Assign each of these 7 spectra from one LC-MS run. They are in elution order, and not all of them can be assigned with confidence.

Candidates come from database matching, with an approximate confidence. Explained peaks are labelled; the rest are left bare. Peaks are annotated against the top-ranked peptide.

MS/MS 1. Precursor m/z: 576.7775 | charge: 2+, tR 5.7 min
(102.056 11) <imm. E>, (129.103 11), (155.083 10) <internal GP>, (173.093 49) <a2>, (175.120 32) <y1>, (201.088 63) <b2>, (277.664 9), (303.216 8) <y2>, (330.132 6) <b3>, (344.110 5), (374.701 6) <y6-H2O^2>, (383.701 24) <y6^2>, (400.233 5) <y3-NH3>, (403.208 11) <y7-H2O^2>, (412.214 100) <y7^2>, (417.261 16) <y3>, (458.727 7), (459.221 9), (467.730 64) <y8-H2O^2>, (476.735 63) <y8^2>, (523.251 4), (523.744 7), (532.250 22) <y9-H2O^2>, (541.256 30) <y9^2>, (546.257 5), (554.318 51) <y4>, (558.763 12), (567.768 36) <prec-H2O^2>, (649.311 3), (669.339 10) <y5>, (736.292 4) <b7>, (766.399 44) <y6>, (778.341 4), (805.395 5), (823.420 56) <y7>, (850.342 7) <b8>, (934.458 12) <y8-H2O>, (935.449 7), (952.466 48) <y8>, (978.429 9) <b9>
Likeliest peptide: AEEGPDHNKR, probability 99%

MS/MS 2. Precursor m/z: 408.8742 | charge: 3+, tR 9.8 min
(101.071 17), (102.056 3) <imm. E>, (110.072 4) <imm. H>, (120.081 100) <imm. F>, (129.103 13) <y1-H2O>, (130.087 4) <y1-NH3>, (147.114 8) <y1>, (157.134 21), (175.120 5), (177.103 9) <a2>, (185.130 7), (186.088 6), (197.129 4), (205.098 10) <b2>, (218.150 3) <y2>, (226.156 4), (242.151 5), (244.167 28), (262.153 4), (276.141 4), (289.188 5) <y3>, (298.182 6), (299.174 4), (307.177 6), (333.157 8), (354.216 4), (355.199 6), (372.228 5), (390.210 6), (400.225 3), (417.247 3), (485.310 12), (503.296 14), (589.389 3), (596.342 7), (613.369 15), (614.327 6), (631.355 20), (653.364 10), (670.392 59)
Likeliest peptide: FGHGT(-h2o)PDEIAAK, probability 15%; else FGHGTPD(-h2o)EIAAK, probability 10%; else FGHGTPDE(-h2o)IAAK, probability 10%; else something else, probability 65%
The peaks do not settle the modification site.

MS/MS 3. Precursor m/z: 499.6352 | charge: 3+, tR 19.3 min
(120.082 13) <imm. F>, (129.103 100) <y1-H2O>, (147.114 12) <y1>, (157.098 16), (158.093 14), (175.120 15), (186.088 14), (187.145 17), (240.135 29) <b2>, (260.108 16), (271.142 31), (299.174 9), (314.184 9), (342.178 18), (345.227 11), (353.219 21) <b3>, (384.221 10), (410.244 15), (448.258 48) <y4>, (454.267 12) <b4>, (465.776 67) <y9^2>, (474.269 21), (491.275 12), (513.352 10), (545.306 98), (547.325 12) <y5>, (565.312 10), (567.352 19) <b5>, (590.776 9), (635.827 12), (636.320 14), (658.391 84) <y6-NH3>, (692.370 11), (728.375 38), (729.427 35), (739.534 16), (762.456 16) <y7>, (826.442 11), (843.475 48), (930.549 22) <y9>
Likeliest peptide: (pyro)-EKITIPASKVPGFK, probability 40%; else something else, probability 60%

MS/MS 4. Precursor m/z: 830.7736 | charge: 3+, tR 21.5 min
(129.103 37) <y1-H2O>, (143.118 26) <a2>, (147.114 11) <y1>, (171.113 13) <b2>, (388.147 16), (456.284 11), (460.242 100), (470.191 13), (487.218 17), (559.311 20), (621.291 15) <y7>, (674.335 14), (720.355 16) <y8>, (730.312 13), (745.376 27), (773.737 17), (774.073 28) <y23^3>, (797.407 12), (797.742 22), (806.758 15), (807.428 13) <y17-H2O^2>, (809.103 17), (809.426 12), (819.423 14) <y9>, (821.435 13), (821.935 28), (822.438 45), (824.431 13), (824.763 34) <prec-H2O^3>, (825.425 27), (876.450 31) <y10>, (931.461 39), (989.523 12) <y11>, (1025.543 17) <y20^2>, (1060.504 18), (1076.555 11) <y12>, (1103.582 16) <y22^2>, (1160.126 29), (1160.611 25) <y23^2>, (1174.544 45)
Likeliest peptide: AVNGVN(deam)FRLEKGQSLGVVGESGSGK, probability 40%; else AVNGVNFRLEKGQ(deam)SLGVVGESGSGK, probability 30%; else AVNGVNFR(cit)LEKGQSLGVVGESGSGK, probability 10%; else something else, probability 20%
The peaks do not settle the modification site.

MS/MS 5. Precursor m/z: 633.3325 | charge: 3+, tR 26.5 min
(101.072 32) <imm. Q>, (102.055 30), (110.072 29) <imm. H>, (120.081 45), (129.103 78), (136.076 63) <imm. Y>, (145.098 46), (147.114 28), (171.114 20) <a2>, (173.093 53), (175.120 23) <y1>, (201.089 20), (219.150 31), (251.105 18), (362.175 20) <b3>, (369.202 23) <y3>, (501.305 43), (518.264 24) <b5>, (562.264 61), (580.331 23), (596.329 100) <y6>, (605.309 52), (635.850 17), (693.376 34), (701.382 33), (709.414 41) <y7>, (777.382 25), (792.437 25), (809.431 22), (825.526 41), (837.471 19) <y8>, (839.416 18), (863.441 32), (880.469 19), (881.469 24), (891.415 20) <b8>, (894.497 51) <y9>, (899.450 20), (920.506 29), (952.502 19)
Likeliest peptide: PTYGVMQNLGQIGAVGHR, probability 99%

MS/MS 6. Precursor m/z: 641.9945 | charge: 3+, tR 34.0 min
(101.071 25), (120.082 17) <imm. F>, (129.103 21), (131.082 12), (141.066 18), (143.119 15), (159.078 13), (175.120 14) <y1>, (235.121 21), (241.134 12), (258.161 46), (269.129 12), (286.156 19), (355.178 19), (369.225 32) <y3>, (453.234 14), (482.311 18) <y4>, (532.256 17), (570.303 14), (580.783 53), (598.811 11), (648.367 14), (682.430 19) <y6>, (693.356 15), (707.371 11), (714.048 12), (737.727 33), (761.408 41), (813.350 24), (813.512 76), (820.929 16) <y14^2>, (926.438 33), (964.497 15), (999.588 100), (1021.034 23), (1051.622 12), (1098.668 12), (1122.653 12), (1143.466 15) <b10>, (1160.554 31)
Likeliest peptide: GPEFSYEPVDVSLIPPR plus a sodium ion in place of a proton (+21.982 Da), site not determined, probability 40%; else something else, probability 60%

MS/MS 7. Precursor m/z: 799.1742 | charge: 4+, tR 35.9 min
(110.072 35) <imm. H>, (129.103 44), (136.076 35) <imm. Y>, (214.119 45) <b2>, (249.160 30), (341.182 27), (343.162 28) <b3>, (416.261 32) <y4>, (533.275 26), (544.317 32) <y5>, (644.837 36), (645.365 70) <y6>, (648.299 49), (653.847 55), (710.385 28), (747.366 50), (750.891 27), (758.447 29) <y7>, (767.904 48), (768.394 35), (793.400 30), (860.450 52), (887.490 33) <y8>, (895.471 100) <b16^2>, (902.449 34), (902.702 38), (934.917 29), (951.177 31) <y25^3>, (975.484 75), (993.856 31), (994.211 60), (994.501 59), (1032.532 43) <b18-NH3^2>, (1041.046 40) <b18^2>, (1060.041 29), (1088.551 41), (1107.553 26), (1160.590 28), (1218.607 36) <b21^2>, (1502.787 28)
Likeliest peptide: VNEMLARLPGFVN(deam)LHPYQPEELTQGALR, probability 70%; else something else, probability 30%

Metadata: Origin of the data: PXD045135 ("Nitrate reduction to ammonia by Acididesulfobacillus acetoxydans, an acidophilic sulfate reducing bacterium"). The specimen is from Acididesulfobacillus acetoxydans. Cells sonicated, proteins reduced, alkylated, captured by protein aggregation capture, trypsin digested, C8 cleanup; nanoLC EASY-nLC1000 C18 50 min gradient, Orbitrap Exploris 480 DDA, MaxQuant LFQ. The sample: strain: DSM 29876; material: cells; medium: anoxic basal medium with glycerol and yeast extract; time: mid-exponential phase; treatment: nitrate as electron acceptor (20 mM nitrate). The proteins underwent trypsin digestion. Instrument and fragmentation method: Orbitrap Exploris 480, HCD.